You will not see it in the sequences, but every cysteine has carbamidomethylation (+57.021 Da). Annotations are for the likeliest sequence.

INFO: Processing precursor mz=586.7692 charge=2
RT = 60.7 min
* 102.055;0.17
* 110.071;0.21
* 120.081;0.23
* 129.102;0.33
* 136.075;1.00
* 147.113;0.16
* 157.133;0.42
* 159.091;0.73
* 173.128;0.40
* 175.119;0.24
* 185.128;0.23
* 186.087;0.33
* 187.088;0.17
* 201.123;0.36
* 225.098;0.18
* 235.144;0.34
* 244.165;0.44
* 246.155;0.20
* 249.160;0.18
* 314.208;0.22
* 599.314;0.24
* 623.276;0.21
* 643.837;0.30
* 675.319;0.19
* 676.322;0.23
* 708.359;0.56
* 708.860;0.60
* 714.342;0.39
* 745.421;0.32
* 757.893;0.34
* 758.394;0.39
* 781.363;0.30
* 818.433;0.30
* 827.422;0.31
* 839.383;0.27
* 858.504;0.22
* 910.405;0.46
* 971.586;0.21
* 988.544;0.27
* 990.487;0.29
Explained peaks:
102.055  immonium E
120.081  immonium F
136.075  immonium Y
175.119  y1
235.144  a2
781.363  y6
910.405  y7
Proposed sequence: VYEGIEFCR, probability 0.90
Modified residues: only the fixed ones | Molecular formula: C52H77N13O16S | Monoisotopic mass: 1171.5332 Da | Precursor mass error: -8.0 ppm | Share of listed intensity explained: 21% | Observed mass: 1171.524 Da | Order not shown by the fragments: V1-Y2, G4-C8
Apparently also in the isolation window: SILLVDDRIK [z=2] - y1 147.113, b2 201.123, b3 314.208, y6 745.421, y7 858.504, y8 971.586

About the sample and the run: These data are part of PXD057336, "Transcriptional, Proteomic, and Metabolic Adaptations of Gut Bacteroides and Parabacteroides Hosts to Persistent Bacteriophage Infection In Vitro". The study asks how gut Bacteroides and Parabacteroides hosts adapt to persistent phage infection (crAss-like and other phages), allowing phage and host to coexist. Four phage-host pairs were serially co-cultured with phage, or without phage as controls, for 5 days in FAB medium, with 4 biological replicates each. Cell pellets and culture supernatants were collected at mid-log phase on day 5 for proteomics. Enzymatic digestion was performed using trypsin. Fragmentation by HCD; spectra measured on Orbitrap Exploris 480.